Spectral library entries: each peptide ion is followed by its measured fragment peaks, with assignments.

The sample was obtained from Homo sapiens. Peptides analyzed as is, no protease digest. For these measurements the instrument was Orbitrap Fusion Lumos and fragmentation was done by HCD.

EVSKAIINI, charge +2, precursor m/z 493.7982
BEGIN PEAKS
118.0865 <2>
120.0809 <20>
129.1024 <10>
132.1020 <32> y1
136.0758 <5>
155.1180 <3>
157.1335 <4> int(AI-CO)
159.0917 <3>
166.0864 <5>
183.1129 <32>
184.0727 <6>
185.1284 <4> int(AI)
187.1078 <11> int(VS)
198.1238 <3> int(SK-H2O)
200.1394 <12> int(KA)
201.1235 <53> a2
209.0557 <4>
210.1242 <3>
211.1078 <13> b2-H2O
212.0919 <19>
216.1342 <12> int(SK)
226.0824 <10>
228.1343 <22> y2-H2O
229.1183 <45> b2
242.1497 <2>
243.1089 <9>
246.1449 <42> y2
267.1491 <8>
291.6838 <5>
295.1440 <2>
296.1968 <9>
298.1395 <4> b3-H2O
298.2130 <3> int(AII)
305.6817 <2> b6-H2O^2+
313.2235 <3> int(KAI)
339.1664 <3>
341.2181 <4> y3-H2O
342.2027 <4> y3-NH3
359.2294 <5> y3
365.2194 <3>
372.2604 <2>
382.2450 <2>
400.2556 <13> int(SKAI)
413.2358 <2>
426.2355 <7> b4-H2O
426.3068 <6> int(KAII)
444.2451 <4> b4
448.2303 <6>
454.3030 <3> y4-H2O
469.2761 <3>
479.2621 <14>
485.3443 <4>
497.2722 <39> b5-H2O
513.3398 <18>
515.2831 <12> b5
521.3069 <3>
523.3246 <3>
533.3195 <4>
539.3198 <3>
541.3355 <2>
557.2750 <4>
561.3141 <16>
565.3340 <4>
582.3616 <16>
592.3458 <16>
594.2892 <4>
600.3721 <5> a6
604.3575 <13>
605.3062 <4>
610.3563 <100> b6-H2O
612.3053 <2>
627.3831 <8>
628.3667 <35> b6
632.3517 <64>
671.4449 <3> y6
678.4233 <2>
691.3155 <2>
692.3364 <15>
695.4455 <16>
705.4305 <4>
707.3714 <7>
713.4578 <4> a7
717.4412 <21>
723.4409 <30> b7-H2O
725.3843 <8>
741.4516 <20> b7
743.3950 <4>
745.4360 <31>
758.4778 <32> y7
785.3532 <3>
810.3871 <3>
820.4567 <9>
837.4831 <12> b8-H2O
838.3821 <3>
838.4691 <25> b8-NH3
839.3887 <5>
855.4945 <8> b8
856.4791 <28>
859.4798 <12>
874.4495 <4>
END PEAKS
Estimated probability: 99%

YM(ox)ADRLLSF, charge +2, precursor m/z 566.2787
BEGIN PEAKS
110.0711 <3>
120.0808 <20> imm(F)
129.1022 <9>
132.1018 <3>
133.0858 <11>
136.0757 <51> imm(Y)
166.0788 <2>
166.0863 <29> y1
173.1284 <3>
175.1076 <4>
177.1121 <5>
178.2188 <5>
183.1128 <3>
184.0729 <3>
187.0719 <2>
198.0337 <7>
199.1806 <2>
201.1235 <6>
207.1129 <15>
219.1127 <14>
219.1333 <3>
230.0811 <44>
235.1077 <5> y2-H2O
242.0229 <3>
242.1503 <2>
247.1078 <10> b2-CH4SO
253.1182 <37> y2
260.0452 <5>
279.1734 <2>
286.0496 <34>
286.1552 <12>
294.0791 <2>
298.0625 <3>
299.0570 <3>
304.0605 <10>
311.1059 <18> b2
315.1965 <4>
316.0577 <65>
327.1386 <3> b5^2+
336.2562 <4>
369.1281 <2>
369.6848 <9>
371.2211 <5>
383.6820 <9> b6^2+
388.7506 <2>
389.2339 <9>
394.2271 <3>
407.2440 <9>
408.2238 <4>
425.1539 <14>
425.2538 <8>
426.2263 <19>
440.2234 <4> b7^2+
451.1882 <3>
452.7497 <5> y8-CH4SO^2+
453.2135 <2>
460.2826 <2>
460.7454 <3>
469.2003 <3>
474.0985 <5>
474.1765 <2>
484.7452 <3> y8^2+
515.8256 <3>
523.1312 <6>
525.7738 <3>
530.2528 <5>
534.2801 <28> precursor-CH4SO^2+
544.7542 <7>
548.1462 <3>
548.2596 <5>
557.7771 <7>
569.3425 <3>
603.2935 <3>
635.3881 <4> y5
652.3774 <2>
653.2686 <6> b5
656.3705 <5>
688.2281 <10>
716.3780 <5>
718.3688 <2>
738.3605 <4> a6
741.3096 <3>
750.4129 <12> y6
766.3555 <13> b6
787.4490 <3>
801.3137 <3>
803.4166 <4>
815.4379 <10> b7-CH4SO
819.5005 <2>
821.4517 <100> y7
846.4183 <11>
851.4434 <10> a7
854.4008 <8>
879.4408 <34> b7
884.4507 <3>
896.4496 <6>
902.4698 <4> b8-CH4SO
904.4893 <12> y8-CH4SO
966.4690 <11> b8
968.4888 <21> y8
END PEAKS
Estimated probability: 99%